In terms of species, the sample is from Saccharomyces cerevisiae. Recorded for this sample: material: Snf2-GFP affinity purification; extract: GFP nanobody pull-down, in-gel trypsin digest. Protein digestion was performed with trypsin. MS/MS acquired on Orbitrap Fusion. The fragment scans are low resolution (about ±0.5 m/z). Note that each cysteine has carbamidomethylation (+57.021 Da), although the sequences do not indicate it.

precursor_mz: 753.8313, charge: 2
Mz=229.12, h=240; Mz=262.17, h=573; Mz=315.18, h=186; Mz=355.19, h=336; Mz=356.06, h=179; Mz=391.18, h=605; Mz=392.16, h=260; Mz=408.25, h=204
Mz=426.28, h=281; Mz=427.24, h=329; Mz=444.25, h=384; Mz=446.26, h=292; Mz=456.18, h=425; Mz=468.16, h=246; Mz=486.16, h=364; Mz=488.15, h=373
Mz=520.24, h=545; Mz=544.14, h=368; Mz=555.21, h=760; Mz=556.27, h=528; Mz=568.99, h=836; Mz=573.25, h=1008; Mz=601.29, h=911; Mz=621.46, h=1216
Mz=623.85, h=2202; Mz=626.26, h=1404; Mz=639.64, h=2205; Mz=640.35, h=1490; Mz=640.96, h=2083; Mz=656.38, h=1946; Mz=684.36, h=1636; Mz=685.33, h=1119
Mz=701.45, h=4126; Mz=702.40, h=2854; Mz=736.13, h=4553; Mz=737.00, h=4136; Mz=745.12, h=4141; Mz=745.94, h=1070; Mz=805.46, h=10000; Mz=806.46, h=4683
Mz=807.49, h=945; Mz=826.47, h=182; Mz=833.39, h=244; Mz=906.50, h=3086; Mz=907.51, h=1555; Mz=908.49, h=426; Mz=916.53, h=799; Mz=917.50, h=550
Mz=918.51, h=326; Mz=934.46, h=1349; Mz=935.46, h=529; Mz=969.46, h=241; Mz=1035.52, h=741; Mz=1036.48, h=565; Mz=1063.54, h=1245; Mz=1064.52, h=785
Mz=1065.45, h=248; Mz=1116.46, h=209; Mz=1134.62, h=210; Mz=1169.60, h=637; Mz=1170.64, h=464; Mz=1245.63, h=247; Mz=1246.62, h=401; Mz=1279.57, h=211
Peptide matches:
1. LDSQET[+27.9949]PSTEESR (high, 90%)
Elemental formula: C59H95N17O29 | Calculated mass: 1505.6482 Da | Precursor error: -0.1 ppm | Explained intensity: 44% | Backbone bonds with an ion: 8 of 12 | Protein's organism: Saccharomyces cerevisiae | Neutral mass: 1505.648 Da | Order not fixed by the main ion series: L1-D2, S3-Q4, P7-S8, S12-R13
Identified fragments: 805.46: y7 | 806.46: y7 isotope | 745.12: parent-H2O++ | 702.40: b6 | 684.36: b6-H2O | 934.46: y8 | 1063.54: y9 | 621.46: y5 | 573.25: b5 | 916.53: y8-H2O | 1064.52: y9 isotope | 391.18: y3 | 262.17: y2 | 520.24: y4 | 935.46: y8 isotope | 444.25: b4 | 427.24: b4-NH3 | 426.28: b4-H2O | 1245.63: b11 | 969.46: b9-H2O | 229.12: b2 | 1116.46: b10